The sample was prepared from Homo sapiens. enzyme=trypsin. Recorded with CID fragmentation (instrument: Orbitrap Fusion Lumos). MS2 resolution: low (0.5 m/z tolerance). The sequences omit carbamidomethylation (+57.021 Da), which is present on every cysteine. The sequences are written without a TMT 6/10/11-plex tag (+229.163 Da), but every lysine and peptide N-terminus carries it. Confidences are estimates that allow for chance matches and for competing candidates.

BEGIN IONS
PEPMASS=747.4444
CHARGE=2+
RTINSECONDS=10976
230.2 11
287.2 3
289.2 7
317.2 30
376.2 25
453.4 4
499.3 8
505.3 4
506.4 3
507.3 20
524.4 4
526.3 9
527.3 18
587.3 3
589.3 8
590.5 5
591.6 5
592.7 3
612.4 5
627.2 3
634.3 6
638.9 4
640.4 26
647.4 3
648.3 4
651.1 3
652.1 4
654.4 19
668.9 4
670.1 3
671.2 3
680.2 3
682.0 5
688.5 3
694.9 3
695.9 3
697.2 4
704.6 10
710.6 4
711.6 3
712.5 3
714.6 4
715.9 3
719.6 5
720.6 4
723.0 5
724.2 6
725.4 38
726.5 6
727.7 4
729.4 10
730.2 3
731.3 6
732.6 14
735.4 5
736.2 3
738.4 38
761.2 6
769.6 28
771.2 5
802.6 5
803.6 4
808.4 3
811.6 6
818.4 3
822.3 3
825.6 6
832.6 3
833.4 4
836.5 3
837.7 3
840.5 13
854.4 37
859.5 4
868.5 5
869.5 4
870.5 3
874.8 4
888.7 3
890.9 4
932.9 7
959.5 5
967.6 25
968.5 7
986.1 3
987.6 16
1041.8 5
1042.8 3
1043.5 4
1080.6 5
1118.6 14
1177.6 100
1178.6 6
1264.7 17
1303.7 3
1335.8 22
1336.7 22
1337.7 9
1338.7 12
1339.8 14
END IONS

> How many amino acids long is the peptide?
Peptide length = 9 residues.

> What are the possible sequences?
SPIIEAFMK, probability 99%

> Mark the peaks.
289.2 -> a1, 317.2 -> b1, 376.2 -> y1, 499.3 -> a3, 507.3 -> y2, 527.3 -> b3, 589.3 -> y8++, 612.4 -> a4, 640.4 -> b4, 654.4 -> y3, 725.4 -> y4, 726.5 -> y4 M+1, 738.4 -> prec-H2O++, 769.6 -> b5, 836.5 -> y5-H2O, 840.5 -> b6, 854.4 -> y5, 967.6 -> y6, 968.5 -> y6 M+1, 987.6 -> b7, 1080.6 -> y7, 1118.6 -> b8, 1177.6 -> y8, 1178.6 -> y8 M+1